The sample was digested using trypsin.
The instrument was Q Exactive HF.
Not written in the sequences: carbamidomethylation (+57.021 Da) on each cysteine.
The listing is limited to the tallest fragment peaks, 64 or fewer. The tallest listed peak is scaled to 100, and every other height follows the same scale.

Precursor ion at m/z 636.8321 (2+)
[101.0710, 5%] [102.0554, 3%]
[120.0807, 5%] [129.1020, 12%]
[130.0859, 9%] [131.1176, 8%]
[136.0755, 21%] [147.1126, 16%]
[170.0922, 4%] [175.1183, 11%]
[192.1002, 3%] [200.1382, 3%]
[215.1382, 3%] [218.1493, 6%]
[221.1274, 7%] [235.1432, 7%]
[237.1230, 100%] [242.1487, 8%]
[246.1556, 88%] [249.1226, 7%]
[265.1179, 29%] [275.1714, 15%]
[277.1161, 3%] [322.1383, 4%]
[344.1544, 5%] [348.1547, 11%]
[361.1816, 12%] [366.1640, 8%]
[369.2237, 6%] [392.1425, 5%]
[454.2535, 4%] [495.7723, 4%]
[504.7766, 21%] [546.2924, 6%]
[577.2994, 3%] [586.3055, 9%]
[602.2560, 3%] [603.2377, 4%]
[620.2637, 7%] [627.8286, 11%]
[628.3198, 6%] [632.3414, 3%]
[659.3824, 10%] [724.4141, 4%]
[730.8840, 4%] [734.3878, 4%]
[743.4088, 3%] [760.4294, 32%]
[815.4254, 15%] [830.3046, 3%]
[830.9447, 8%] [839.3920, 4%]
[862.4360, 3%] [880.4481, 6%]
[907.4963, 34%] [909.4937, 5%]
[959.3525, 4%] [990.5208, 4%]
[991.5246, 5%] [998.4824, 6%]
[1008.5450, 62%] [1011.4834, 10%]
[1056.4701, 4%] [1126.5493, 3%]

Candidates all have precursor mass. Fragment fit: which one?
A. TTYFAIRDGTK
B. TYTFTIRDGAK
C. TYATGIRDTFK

Best fit: B
A count of matched b and y ions gives 7 for A, 15 for B and 6 for C.

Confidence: confident
Peak assignments: immonium F at 120.0807, y1-H2O at 129.1020, y1-NH3 at 130.0859, immonium Y at 136.0755, y1 at 147.1126, y2-H2O at 200.1382, int. TI at 215.1382, y2 at 218.1493, int. TF-CO at 221.1274, a2 at 237.1230, int. TF at 249.1226, b2 at 265.1179, y3 at 275.1714, b3-H2O at 348.1547, b3 at 366.1640, y8 2+ at 454.2535, y9-H2O 2+ at 495.7723, y9 2+ at 504.7766, y5 at 546.2924, y10-H2O 2+ at 577.2994, y10 2+ at 586.3055, prec-H2O 2+ at 627.8286, prec-NH3 2+ at 628.3198, y6 at 659.3824, y7-NH3 at 743.4088, y7 at 760.4294, y8 at 907.4963, y9-NH3 at 991.5246, b8 at 998.4824, y9 at 1008.5450, b10 at 1126.5493